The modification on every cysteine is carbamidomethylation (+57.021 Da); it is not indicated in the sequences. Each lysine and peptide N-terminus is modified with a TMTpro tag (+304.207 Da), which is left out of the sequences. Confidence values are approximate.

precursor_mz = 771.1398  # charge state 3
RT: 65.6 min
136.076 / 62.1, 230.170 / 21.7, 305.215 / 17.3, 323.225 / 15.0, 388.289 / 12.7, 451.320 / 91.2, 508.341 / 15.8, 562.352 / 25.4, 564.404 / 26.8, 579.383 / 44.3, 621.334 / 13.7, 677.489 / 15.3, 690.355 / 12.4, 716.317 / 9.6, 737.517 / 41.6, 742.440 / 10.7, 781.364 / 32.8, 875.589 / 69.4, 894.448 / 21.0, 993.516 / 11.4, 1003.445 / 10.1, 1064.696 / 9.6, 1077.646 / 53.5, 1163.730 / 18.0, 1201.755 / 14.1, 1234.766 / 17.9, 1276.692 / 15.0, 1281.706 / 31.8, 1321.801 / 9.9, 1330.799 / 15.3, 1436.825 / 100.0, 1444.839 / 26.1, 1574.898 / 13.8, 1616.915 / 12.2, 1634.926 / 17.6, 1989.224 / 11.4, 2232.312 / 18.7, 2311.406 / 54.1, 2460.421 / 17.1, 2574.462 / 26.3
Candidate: KPLSEASDPTLLK
Certainty: near certain
Close rivals: -
Mods: only the fixed ones; Molecular formula: C86[13C]21H182N18[15N]6O30; Calculated mass: 2310.3980 Da; Bond coverage: 8 of 12; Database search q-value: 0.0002; Protein: Ribosome-releasing factor 2, mitochondrial (Gfm2, Q5BJP6); Position in protein: 259-271; Taxon: Rattus norvegicus; Stretches of unproven order: P2-E5, P9-T10
Peak assignments: 451.320 -> y1 | 564.404 -> y2 | 677.489 -> y3 | 875.589 -> y5 | 1077.646 -> y7 | 1574.898 -> y12 | 737.517 -> b1 | 1163.730 -> b5 | 1234.766 -> b6 | 1321.801 -> b7 | 1436.825 -> b8 | 1634.926 -> b10 | 1616.915 -> b10-H2O | 2311.406 -> precursor | 305.215 -> tag ion

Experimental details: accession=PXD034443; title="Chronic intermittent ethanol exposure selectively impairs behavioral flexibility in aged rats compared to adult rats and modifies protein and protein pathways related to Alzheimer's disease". Taxon: Rattus norvegicus. The sample: material: hippocampus; time: young adult (8 weeks old at start); tmt mix: ethanol gavage and water gavage rats; fraction: 10. The protein sample was treated with trypsin for digestion. The instrument in this experiment was Q Exactive HF.